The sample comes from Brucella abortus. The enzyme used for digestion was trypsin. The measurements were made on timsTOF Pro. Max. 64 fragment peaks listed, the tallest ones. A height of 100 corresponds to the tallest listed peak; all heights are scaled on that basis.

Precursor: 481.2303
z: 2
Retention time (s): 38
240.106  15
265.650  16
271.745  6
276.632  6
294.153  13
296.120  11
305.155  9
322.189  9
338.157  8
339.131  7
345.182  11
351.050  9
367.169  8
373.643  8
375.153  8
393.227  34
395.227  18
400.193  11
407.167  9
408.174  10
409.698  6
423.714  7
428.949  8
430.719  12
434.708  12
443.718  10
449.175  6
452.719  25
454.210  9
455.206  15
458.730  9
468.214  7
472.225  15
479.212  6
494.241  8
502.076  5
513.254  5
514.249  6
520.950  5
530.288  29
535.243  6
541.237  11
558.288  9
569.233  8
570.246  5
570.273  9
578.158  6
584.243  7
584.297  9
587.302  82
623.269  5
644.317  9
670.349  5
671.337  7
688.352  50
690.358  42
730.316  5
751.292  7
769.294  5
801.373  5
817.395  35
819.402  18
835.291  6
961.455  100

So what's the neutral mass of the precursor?
Computed: 960.446 Da. Method: (m/z − 1.00728) × 2.

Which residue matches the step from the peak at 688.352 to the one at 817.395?
The separation is 129.043, consistent with glutamate (E) at residue mass 129.043.

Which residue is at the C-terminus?
Arginine (R).

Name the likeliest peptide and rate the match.
GSETGHAFR
Confidence in the match: 99%

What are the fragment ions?
265.650,y4²⁺
294.153,y5²⁺
305.155,y2-NH3
322.189,y2
375.153,b4
393.227,y3
400.193,y7-H2O²⁺
443.718,y8-H2O²⁺
452.719,y8²⁺
472.225,prec-H2O²⁺
513.254,y4-NH3
530.288,y4
541.237,a6
569.233,b6
570.273,y5-NH3
587.302,y5
670.349,y6-H2O
671.337,y6-NH3
688.352,y6
817.395,y7
961.455,prec

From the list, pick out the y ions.
y2, y3, y4, y5, y6, y7 and y8.